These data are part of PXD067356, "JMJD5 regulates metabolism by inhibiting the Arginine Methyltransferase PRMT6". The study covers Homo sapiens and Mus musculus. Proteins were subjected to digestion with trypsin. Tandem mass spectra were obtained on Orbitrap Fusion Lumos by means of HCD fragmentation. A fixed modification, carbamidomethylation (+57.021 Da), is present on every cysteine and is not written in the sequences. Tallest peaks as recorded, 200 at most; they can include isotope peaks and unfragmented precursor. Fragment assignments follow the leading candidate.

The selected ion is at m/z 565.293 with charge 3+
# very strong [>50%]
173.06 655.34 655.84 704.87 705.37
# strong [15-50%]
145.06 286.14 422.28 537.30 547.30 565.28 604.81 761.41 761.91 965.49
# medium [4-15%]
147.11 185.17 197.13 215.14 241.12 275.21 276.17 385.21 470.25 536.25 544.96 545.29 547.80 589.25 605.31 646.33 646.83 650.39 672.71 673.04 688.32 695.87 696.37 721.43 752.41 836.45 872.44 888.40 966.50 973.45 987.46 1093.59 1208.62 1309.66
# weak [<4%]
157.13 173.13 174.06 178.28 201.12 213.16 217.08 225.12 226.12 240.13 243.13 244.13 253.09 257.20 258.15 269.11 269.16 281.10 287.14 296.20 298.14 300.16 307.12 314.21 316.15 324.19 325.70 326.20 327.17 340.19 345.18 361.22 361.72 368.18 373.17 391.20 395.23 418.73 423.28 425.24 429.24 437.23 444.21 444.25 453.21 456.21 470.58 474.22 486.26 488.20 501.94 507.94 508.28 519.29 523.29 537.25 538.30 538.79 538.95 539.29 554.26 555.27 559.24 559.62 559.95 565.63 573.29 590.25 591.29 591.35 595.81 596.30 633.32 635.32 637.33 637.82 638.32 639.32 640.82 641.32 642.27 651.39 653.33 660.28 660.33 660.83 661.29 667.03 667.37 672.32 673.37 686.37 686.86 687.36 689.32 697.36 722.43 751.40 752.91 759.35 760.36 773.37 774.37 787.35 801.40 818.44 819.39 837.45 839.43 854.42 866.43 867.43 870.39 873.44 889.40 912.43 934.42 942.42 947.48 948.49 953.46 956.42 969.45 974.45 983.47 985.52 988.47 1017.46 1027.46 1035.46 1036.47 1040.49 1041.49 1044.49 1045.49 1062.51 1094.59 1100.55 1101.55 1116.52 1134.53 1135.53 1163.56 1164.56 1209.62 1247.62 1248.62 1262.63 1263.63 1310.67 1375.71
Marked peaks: y1 147.11 | y2 275.21 | y3 422.28 | y4 537.30 | y4^2 269.16 | y5 650.39 | y5^2 325.70 | y6 721.43 | y6^2 361.22 | y7 836.45 | y7^2 418.73 | y8 965.49 | y9 1093.59 | y9^2 547.30 | y10 1208.62 | y10^2 604.81 | y11 1309.66 | y11^2 655.34 | y11^3 437.23 | y12^2 704.87 | y12^3 470.25 | y13^2 761.41 | y13^3 507.94 | b1 173.06 | b2 286.14 | b3 385.21 | b4 486.26 | b8 973.45 | b9 1044.49 | y2-18 257.20 | y4-18 519.29 | y7-18 818.44 | y8-18 947.48 | y9-17^2 538.79 | y10-18^2 595.81 | y11-18^2 646.33 | y12-18^2 695.87 | y13-18^2 752.41 | b8-17 956.42 | b9-17 1027.46 | a1 145.06 | a2 258.15 | parent-17^3 559.62 | internal-VT-28 173.13 | internal-IV-28 185.17 | internal-VT 201.12 | internal-IV 213.16 | internal-TD 217.08 | internal-DK 244.13 | internal-FK 276.17 | internal-IVT-18 296.20 | internal-VTD-18 298.14 | internal-DAL 300.16 | internal-IVT 314.21 | internal-VTD 316.15 | internal-TDK-18 327.17 | internal-TDK 345.18 | internal-DKE 373.17 | internal-DFK 391.20 | internal-IVTD 429.24 | internal-KEDA 444.21 | internal-VTDK 444.25 | internal-TDKE 474.22 | internal-DKED 488.20 | b1 iso1 174.06 | b2 iso1 287.14 | y5^2 iso1 326.20 | y6^2 iso1 361.72 | y3 iso1 423.28 | y12^3 iso1 470.58 | y13^3 iso1 508.28 | y4 iso1 538.30 | y9-17^2 iso1 539.29 | y9^2 iso1 547.80 | parent-17^3 iso1 559.95 | y10-18^2 iso1 596.30 | y10^2 iso1 605.31 | y11-18^2 iso1 646.83 | y5 iso1 651.39 | y11^2 iso1 655.84 | y12-18^2 iso1 696.37 | y12^2 iso1 705.37 | y6 iso1 722.43 | y13-18^2 iso1 752.91 | y13^2 iso1 761.91 | y7 iso1 837.45 | y8-18 iso1 948.49 | y8 iso1 966.50 | b8 iso1 974.45 | b9 iso1 1045.49 | y9 iso1 1094.59 | y10 iso1 1209.62 | y11 iso1 1310.67
Assignment: [+43.0058]-EIVTDKEDALDFKK, strong
PTMs: carbamylation on the N-terminus
Chemical formula: C74H120N18O27
Calculated monoisotopic mass: 1692.8570 Da
Backbone bonds with an ion: 13 of 13
Measured neutral mass: 1692.857 Da
Residues the ladder does not order: none